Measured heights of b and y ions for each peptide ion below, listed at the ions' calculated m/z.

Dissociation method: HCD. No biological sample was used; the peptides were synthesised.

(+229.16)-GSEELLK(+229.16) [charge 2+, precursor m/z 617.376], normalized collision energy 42
287.192 19 b1
374.224 14 b2
376.276 93 y1
489.360 41 y2
503.266 36 b3
602.444 25 y3
632.309 100 b4
731.486 13 y4
745.393 65 b5
858.477 29 b6
860.529 5 y5
947.561 7 y6

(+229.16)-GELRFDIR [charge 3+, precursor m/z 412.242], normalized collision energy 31
175.119 18 y1
287.192 5 b1
288.203 100 y2
343.213 9 b4^2
403.230 5 y3
410.245 17 y6^2
416.234 34 b2
416.748 2 b5^2
474.261 89 b6^2
474.767 69 y7^2
529.318 7 b3
530.803 3 b7^2
550.298 7 y4

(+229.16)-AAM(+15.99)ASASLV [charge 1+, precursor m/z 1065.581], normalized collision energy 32
231.170 1 y2
301.207 75 b1
318.202 1 y3
372.244 100 b2
519.280 54 b3
590.317 44 b4
677.349 54 b5
748.386 56 b6
765.381 1 y8
835.418 71 b7
948.502 36 b8